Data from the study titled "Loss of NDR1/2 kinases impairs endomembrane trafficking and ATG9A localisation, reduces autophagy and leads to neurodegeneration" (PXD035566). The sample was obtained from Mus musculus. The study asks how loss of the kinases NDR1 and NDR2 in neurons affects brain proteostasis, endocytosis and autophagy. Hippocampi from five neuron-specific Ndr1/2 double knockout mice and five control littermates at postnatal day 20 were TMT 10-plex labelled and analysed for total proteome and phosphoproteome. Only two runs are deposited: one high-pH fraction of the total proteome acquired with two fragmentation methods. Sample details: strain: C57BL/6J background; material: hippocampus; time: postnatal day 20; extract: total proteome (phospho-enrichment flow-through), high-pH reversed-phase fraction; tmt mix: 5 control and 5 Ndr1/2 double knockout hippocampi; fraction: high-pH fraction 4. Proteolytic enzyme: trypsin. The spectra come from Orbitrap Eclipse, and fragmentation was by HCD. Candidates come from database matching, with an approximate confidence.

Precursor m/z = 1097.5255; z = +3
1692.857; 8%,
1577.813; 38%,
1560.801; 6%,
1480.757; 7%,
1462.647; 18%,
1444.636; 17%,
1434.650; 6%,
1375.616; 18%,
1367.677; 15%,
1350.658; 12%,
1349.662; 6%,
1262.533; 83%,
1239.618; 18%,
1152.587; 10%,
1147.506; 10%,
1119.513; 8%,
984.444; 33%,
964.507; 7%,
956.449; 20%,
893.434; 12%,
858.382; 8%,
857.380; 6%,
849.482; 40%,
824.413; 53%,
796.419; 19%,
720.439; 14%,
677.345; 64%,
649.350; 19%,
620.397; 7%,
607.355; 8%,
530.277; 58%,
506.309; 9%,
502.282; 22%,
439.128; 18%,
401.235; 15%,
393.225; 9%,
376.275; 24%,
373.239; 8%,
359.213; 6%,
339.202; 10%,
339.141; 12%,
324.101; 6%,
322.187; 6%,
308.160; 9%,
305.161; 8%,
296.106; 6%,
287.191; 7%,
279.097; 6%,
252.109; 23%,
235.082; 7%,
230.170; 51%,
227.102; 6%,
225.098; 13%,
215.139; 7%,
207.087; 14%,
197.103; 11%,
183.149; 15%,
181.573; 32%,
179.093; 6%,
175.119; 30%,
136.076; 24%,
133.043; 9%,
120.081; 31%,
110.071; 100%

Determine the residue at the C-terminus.
R, that is, arginine.

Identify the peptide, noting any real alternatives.
[TMT6plex]-GNEFFC[Carbamidomethyl]YDLSHNPIQSSTDEITLAFR, 99%

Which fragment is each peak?
imm(H) 110.07, imm(F) 120.08, imm(C(cam)) 133.04, imm(Y) 136.08, y1 175.12, int. SH-CO 197.10, int. SH-H2O 207.09, int. IT 215.14, int. SH 225.10, cleaved tag 230.17, int. HN 252.11, int. YD 279.10, b1 287.19, int. C[Carbamidomethyl]Y-CO 296.11, y2-NH3 305.16, y2 322.19, int. C[Carbamidomethyl]Y 324.10, int. SHN 339.14, int. PIQ 339.20, a2 373.24, y3 393.23, b2 401.24, int. C[Carbamidomethyl]YD 439.13, a3 502.28, y4 506.31, b3 530.28, y5 607.36, a4 649.35, b4 677.35, y6 720.44, a5 796.42, b5 824.41, y7 849.48, b12++ 857.38, a6 956.45, y8 964.51, b6 984.44, a7 1119.51, b7 1147.51, y10 1152.59, y11 1239.62, b8 1262.53, y12-H2O 1349.66, y12-NH3 1350.66, y12 1367.68, b9 1375.62, a10 1434.65, b10-H2O 1444.64, b10 1462.65, y13 1480.76, y14-NH3 1560.80, y14 1577.81

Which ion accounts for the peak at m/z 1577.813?
The peak at m/z 1577.813 comes from y14, that is, the last 14 residues (PIQSSTDEITLAFR), charge 1+.

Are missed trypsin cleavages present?
No missed sites.